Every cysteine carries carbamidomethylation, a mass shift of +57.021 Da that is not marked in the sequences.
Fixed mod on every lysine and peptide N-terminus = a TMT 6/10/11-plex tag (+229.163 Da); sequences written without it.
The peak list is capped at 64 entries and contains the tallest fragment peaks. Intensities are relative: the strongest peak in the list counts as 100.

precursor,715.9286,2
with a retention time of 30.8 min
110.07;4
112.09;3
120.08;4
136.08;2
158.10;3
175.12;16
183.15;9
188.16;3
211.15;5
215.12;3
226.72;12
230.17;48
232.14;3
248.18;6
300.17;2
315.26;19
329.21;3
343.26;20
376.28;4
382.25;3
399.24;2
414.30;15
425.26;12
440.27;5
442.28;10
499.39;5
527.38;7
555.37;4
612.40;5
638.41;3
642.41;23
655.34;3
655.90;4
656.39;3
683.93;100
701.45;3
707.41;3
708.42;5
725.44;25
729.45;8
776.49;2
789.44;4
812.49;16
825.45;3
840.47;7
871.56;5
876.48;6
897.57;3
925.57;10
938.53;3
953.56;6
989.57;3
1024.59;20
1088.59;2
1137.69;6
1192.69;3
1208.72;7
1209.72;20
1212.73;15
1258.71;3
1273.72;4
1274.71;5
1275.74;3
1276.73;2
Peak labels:
175.12	y1
232.14	y2
442.28	y4
555.37	y5
789.44	y7
1088.59	y10
343.26	b1
414.30	b2
527.38	b3
642.41	b4
729.45	b5
876.48	b6
989.57	b7
158.10	y1-NH3
215.12	y2-NH3
425.26	y4-NH3
638.41	y6-CH4SO
725.44	y7-CH4SO
840.47	y8-CH4SO
953.56	y9-CH4SO
1024.59	y10-CH4SO
812.49	b6-CH4SO
925.57	b7-CH4SO
315.26	a1
499.39	a3
701.45	a5
683.93	p-CH4SO++
707.41	p-NH3++
112.09	immonium R-NH3
230.17	intact tag
Peptide: IAIDSM(+15.99)IPIGR [secure]
Modifications: oxidation on M6 | Chemical formula: C60[13C]4H112N15[15N]O18S | Theoretical neutral mass: 1429.8166 Da | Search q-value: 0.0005 | Protein match: ATP synthase subunit alpha, chloroplastic (atpA, P56757) | Location: 152-162 | Species: Arabidopsis thaliana | Measured neutral mass: 1429.843 Da | Peptide ends: one end was not made by the enzyme | Residues whose order the peaks leave open: P8-I9

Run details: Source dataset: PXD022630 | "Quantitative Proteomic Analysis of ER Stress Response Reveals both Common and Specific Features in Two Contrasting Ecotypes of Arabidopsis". The origin of the sample is Arabidopsis thaliana. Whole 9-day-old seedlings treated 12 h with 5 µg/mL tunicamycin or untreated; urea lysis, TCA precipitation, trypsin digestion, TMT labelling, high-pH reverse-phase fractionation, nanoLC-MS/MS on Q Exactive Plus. Proteolysis: trypsin. Fragmentation type: HCD.